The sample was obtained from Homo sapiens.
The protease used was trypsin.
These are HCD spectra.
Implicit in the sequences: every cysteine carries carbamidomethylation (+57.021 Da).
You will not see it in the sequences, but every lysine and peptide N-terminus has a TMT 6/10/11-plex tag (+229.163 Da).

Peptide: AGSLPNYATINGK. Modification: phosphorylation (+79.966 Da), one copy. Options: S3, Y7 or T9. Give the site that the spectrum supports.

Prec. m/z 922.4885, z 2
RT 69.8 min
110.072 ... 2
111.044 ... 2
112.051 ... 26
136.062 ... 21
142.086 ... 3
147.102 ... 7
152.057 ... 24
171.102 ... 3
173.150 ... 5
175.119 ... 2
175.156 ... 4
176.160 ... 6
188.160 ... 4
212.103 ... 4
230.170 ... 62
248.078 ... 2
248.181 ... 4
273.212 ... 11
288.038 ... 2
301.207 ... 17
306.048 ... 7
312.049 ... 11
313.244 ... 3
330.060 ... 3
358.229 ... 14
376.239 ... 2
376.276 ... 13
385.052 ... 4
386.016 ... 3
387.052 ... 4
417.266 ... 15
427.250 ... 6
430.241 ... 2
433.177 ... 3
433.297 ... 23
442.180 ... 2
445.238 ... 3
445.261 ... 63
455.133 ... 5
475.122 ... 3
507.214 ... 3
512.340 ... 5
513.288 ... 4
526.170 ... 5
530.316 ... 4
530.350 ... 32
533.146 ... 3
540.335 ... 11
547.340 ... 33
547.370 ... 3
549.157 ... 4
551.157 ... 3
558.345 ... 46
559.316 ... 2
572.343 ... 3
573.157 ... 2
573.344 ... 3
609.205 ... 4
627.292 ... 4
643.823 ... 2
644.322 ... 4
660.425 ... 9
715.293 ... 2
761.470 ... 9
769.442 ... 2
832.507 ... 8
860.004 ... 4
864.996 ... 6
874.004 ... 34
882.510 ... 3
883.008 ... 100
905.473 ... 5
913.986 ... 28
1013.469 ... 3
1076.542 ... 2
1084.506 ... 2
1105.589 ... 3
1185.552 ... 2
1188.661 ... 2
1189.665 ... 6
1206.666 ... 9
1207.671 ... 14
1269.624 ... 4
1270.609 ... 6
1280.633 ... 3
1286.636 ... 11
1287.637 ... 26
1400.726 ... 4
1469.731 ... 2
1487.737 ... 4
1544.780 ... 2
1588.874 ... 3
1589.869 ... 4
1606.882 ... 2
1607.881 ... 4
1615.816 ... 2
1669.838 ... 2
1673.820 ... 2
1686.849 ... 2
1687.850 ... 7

Putting the modification on Y7 matches y5 at 761.470 and y6 at 832.507; putting it on T9 does not. Ion evidence (b3 at 445.261, b4 at 558.345 and y9 at 1286.636) fits Y7, not S3. site: Y7 | peptide: AGSLPNY[Phospho]ATINGK.

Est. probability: 0.99
Peak annotations:
  230.170 cleaved tag
  273.212 a1
  301.207 b1
  358.229 b2
  376.276 y1
  417.266 a3
  427.250 b3-H2O
  433.297 y2
  445.261 b3
  455.133 internal PNY[Phospho]
  526.170 internal PNY[Phospho]A
  530.316 y3-NH3
  530.350 a4
  540.335 b4-H2O
  547.340 y3
  558.345 b4
  643.823 y9++
  660.425 y4
  761.470 y5
  769.442 b6
  832.507 y6
  913.986 precursor-NH3++
  1286.636 y9
  1469.731 y11-NH3